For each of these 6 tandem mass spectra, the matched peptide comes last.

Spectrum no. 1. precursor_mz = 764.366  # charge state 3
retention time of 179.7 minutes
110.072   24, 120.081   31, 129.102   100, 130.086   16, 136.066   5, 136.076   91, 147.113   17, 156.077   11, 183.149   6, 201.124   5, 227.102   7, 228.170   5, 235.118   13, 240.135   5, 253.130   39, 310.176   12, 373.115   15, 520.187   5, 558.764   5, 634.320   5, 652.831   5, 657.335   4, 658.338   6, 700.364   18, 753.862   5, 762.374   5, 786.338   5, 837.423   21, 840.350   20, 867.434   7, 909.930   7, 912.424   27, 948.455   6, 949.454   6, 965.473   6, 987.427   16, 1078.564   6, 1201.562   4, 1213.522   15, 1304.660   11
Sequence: [-17.0265]-QEVKPC[+57.0215]DFPEIQHGGLYYK
Match probability: 99%
Annotation:
110.072   24 imm H, 120.081   31 imm F, 129.102   100 y1-H2O, 130.086   16 y1-NH3, 136.066   5 ?, 136.076   91 imm Y, 147.113   17 y1, 156.077   11 ?, 183.149   6 ?, 201.124   5 ?, 227.102   7 int. PE, 228.170   5 int. VK, 235.118   13 ?, 240.135   5 ?, 253.130   39 ?, 310.176   12 y2, 373.115   15 int. PC[+57.0215]D, 520.187   5 int. PC[+57.0215]DF, 558.764   5 ?, 634.320   5 ?, 652.831   5 y11++, 657.335   4 ?, 658.338   6 ?, 700.364   18 y6, 753.862   5 ?, 762.374   5 ?, 786.338   5 ?, 837.423   21 y7, 840.350   20 b7, 867.434   7 ?, 909.930   7 b16++, 912.424   27 y15++, 948.455   6 y8-NH3, 949.454   6 y8-NH3 M+1, 965.473   6 y8, 987.427   16 b8, 1078.564   6 y9, 1201.562   4 ?, 1213.522   15 b10, 1304.660   11 y11

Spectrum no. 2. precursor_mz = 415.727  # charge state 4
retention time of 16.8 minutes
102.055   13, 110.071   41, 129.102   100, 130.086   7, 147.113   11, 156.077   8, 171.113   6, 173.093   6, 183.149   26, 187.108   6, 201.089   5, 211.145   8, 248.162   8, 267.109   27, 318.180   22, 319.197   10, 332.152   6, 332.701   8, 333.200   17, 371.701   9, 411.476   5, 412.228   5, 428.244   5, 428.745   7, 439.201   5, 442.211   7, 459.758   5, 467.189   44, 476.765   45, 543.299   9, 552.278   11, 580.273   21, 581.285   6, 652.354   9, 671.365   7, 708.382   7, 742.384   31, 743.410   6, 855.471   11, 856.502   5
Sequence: HEAEIKPLAQSHATK
Match probability: 99%
Annotation:
102.055   13 imm E, 110.071   41 imm H, 129.102   100 y1-H2O, 130.086   7 y1-NH3, 147.113   11 y1, 156.077   8 ?, 171.113   6 ?, 173.093   6 int. AT, 183.149   26 int. PL-CO, 187.108   6 ?, 201.089   5 int. EA, 211.145   8 int. PL, 248.162   8 y2, 267.109   27 b2, 318.180   22 y9+++, 319.197   10 y3, 332.152   6 ?, 332.701   8 ?, 333.200   17 ?, 371.701   9 y7++, 411.476   5 precursor-NH3++++, 412.228   5 ?, 428.244   5 y8++, 428.745   7 ?, 439.201   5 ?, 442.211   7 ?, 459.758   5 b8++, 467.189   44 b4, 476.765   45 y9++, 543.299   9 ?, 552.278   11 a5, 580.273   21 b5, 581.285   6 ?, 652.354   9 ?, 671.365   7 ?, 708.382   7 ?, 742.384   31 y7, 743.410   6 ?, 855.471   11 y8, 856.502   5 ?

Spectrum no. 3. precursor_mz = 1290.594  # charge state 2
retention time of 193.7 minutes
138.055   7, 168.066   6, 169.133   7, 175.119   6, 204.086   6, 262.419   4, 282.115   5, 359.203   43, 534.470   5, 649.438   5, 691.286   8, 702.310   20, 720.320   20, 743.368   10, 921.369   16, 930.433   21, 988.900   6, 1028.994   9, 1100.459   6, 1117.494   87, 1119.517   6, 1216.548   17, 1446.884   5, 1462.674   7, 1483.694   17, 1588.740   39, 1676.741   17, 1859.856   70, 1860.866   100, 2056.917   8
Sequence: TYDGSPVPSSPFQVPVTEGC[+57.0215]DPSR selected as M+1
Match probability: 90%
Annotation:
138.055   7 ?, 168.066   6 ?, 169.133   7 ?, 175.119   6 y1, 204.086   6 ?, 262.419   4 ?, 282.115   5 ?, 359.203   43 y3, 534.470   5 ?, 649.438   5 ?, 691.286   8 y6, 702.310   20 b7-H2O, 720.320   20 b7, 743.368   10 ?, 921.369   16 y8, 930.433   21 y17++, 988.900   6 ?, 1028.994   9 ?, 1100.459   6 y10-NH3, 1117.494   87 y10, 1119.517   6 ?, 1216.548   17 y11, 1446.884   5 ?, 1462.674   7 b14, 1483.694   17 ?, 1588.740   39 y14, 1676.741   17 ?, 1859.856   70 y17, 1860.866   100 y17 M+1, 2056.917   8 ?

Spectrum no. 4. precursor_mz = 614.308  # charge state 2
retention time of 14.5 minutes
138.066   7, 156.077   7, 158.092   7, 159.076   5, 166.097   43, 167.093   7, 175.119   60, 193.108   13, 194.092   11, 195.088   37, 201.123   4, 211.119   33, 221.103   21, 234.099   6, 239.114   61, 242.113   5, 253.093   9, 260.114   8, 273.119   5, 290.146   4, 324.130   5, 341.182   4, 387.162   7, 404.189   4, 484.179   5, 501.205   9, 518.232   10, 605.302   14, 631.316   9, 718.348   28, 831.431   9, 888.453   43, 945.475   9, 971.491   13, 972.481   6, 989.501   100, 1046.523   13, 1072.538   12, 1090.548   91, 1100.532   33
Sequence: HTTGLSLNNDR
Match probability: 99%
Annotation:
138.066   7 ?, 156.077   7 ?, 158.092   7 y1-NH3, 159.076   5 int. TG, 166.097   43 ?, 167.093   7 ?, 175.119   60 y1, 193.108   13 ?, 194.092   11 ?, 195.088   37 ?, 201.123   4 int. LS, 211.119   33 a2, 221.103   21 b2-H2O, 234.099   6 ?, 239.114   61 b2, 242.113   5 ?, 253.093   9 ?, 260.114   8 ?, 273.119   5 y2-NH3, 290.146   4 y2, 324.130   5 ?, 341.182   4 ?, 387.162   7 y3-NH3, 404.189   4 y3, 484.179   5 ?, 501.205   9 y4-NH3, 518.232   10 y4, 605.302   14 precursor-H2O++, 631.316   9 y5, 718.348   28 y6, 831.431   9 y7, 888.453   43 y8, 945.475   9 ?, 971.491   13 y9-H2O, 972.481   6 y9-NH3, 989.501   100 y9, 1046.523   13 ?, 1072.538   12 y10-H2O, 1090.548   91 y10, 1100.532   33 ?

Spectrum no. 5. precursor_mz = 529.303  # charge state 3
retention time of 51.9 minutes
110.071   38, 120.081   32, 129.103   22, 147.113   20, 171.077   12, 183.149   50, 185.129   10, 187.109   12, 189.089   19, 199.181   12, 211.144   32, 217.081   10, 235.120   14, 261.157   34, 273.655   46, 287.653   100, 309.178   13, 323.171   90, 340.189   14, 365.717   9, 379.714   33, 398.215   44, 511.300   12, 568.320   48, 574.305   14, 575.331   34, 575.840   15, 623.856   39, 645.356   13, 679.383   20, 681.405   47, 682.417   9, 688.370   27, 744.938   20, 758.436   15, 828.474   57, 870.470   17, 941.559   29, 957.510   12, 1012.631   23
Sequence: PIEPHALFLGIHGGK
Match probability: 90%
Annotation:
110.071   38 imm H, 120.081   32 imm F, 129.103   22 y1-H2O, 147.113   20 y1, 171.077   12 ?, 183.149   50 a2, 185.129   10 int. AL, 187.109   12 y2-NH3, 189.089   19 ?, 199.181   12 ?, 211.144   32 b2, 217.081   10 ?, 235.120   14 int. PH, 261.157   34 y3, 273.655   46 ?, 287.653   100 b5++, 309.178   13 ?, 323.171   90 b6++, 340.189   14 b3, 365.717   9 ?, 379.714   33 b7++, 398.215   44 y4, 511.300   12 y5, 568.320   48 y6, 574.305   14 b5, 575.331   34 y11++, 575.840   15 ?, 623.856   39 y12++, 645.356   13 ?, 679.383   20 ?, 681.405   47 y7, 682.417   9 ?, 688.370   27 ?, 744.938   20 ?, 758.436   15 ?, 828.474   57 y8, 870.470   17 ?, 941.559   29 y9, 957.510   12 ?, 1012.631   23 ?

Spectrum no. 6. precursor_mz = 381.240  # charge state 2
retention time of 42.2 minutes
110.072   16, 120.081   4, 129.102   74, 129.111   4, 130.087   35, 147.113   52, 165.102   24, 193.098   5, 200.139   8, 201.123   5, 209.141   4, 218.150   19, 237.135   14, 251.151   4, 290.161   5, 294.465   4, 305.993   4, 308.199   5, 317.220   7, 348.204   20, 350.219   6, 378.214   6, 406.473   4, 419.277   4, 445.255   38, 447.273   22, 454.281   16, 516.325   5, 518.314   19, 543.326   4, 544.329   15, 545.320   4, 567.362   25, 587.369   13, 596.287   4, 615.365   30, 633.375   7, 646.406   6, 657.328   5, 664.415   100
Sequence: PPLHVAK
Match probability: 90%
Annotation:
110.072   16 imm H, 120.081   4 ?, 129.102   74 y1-H2O, 129.111   4 ?, 130.087   35 y1-NH3, 147.113   52 y1, 165.102   24 ?, 193.098   5 ?, 200.139   8 y2-H2O, 201.123   5 y2-NH3, 209.141   4 int. HV-CO, 218.150   19 y2, 237.135   14 int. HV, 251.151   4 int. LH, 290.161   5 ?, 294.465   4 ?, 305.993   4 ?, 308.199   5 b3, 317.220   7 y3, 348.204   20 int. PLH, 350.219   6 int. LHV, 378.214   6 ?, 406.473   4 ?, 419.277   4 ?, 445.255   38 b4, 447.273   22 int. PLHV, 454.281   16 y4, 516.325   5 ?, 518.314   19 int. PLHVA, 543.326   4 ?, 544.329   15 b5, 545.320   4 ?, 567.362   25 y5, 587.369   13 a6, 596.287   4 ?, 615.365   30 b6, 633.375   7 ?, 646.406   6 ?, 657.328   5 ?, 664.415   100 y6

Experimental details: The sample material stems from Homo sapiens. Acquired with HCD fragmentation.